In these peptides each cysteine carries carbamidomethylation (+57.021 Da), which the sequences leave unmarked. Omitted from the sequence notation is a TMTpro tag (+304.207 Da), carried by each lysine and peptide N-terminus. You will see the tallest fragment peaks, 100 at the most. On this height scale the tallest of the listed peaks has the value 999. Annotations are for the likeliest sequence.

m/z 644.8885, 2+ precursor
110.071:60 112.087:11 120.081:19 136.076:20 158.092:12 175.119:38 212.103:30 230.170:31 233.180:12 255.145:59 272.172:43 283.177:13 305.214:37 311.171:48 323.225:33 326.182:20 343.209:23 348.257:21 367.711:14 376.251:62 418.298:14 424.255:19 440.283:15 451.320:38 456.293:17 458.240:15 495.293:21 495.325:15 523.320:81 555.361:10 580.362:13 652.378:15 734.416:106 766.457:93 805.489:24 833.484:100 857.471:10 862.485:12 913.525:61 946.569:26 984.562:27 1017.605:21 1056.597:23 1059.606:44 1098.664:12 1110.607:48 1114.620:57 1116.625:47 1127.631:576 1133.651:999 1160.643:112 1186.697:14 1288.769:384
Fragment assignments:
175.119 y1
272.172 y2
343.209 y3
456.293 y4
555.361 y5
766.457 y7
913.525 y8
376.251 b1
523.320 b2
734.416 b4
833.484 b5
946.569 b6
1017.605 b7
158.092 y1-NH3
255.145 y2-NH3
326.182 y3-NH3
652.378 y6-NH3
348.257 a1
495.325 a2
805.489 a5
1288.769 precursor
311.171 int PNV
424.255 int PNVI
458.240 int FPNV
495.293 int PNVIA
112.087 imm R-NH3
120.081 imm F
305.214 tag ion
Possible identities:
1. AFPNVIAPR (confidence 0.99)
PTMs: only the fixed ones | Molecular formula: C54[13C]7H98N14[15N]2O14 | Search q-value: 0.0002 | Precursor neutral mass: 1287.762 Da

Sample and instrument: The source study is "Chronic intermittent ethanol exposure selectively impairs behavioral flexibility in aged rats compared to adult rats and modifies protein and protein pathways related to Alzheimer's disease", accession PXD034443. Sample from Rattus norvegicus. Protein cleavage by trypsin. Instrument | Q Exactive HF.